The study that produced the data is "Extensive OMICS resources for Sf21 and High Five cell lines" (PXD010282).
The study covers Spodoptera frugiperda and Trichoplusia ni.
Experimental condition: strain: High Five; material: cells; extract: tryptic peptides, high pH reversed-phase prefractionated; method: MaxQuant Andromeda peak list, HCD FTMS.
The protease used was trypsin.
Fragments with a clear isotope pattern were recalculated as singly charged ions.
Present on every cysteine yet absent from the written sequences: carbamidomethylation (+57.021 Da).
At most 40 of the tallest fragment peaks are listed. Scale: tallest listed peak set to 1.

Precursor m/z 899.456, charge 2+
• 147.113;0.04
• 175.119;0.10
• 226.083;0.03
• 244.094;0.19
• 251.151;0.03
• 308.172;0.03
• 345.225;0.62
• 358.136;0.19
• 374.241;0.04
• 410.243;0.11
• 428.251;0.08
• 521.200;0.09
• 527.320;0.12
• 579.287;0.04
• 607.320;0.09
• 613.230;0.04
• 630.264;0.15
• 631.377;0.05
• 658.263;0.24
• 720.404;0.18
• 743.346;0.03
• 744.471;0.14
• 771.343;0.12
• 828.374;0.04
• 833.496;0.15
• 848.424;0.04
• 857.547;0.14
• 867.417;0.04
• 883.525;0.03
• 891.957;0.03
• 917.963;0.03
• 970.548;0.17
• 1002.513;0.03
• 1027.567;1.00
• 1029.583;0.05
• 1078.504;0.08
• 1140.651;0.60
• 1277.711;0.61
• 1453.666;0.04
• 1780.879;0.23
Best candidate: NENYHLGHLIFDGLR (confidence 0.99)
Calculated monoisotopic mass: 1796.8958 Da
Share of listed intensity explained: 79%
Bond coverage: 11 of 14
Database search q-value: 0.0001
Protein: Luciferin 4-monooxygenase-like (LOC113493425, A0A7E5VFZ4)
Location: 10-24
Order not fixed by the main ion series: N1-E2, F11-D12, G13-L14
Labelled peaks:
• 147.113;0.04 ?
• 175.119;0.10 y1
• 226.083;0.03 b2-H2O
• 244.094;0.19 b2
• 251.151;0.03 internal HL
• 308.172;0.03 internal HLG
• 345.225;0.62 y3
• 358.136;0.19 b3
• 374.241;0.04 internal LIF
• 410.243;0.11 ?
• 428.251;0.08 ?
• 521.200;0.09 b4
• 527.320;0.12 ?
• 579.287;0.04 ?
• 607.320;0.09 y5
• 613.230;0.04 ?
• 630.264;0.15 a5
• 631.377;0.05 ?
• 658.263;0.24 b5
• 720.404;0.18 y6
• 743.346;0.03 a6
• 744.471;0.14 ?
• 771.343;0.12 b6
• 828.374;0.04 b7
• 833.496;0.15 y7
• 848.424;0.04 ?
• 857.547;0.14 ?
• 867.417;0.04 ?
• 883.525;0.03 ?
• 891.957;0.03 ?
• 917.963;0.03 ?
• 970.548;0.17 y8
• 1002.513;0.03 ?
• 1027.567;1.00 y9
• 1029.583;0.05 ?
• 1078.504;0.08 b9
• 1140.651;0.60 y10
• 1277.711;0.61 y11
• 1453.666;0.04 ?
• 1780.879;0.23 ?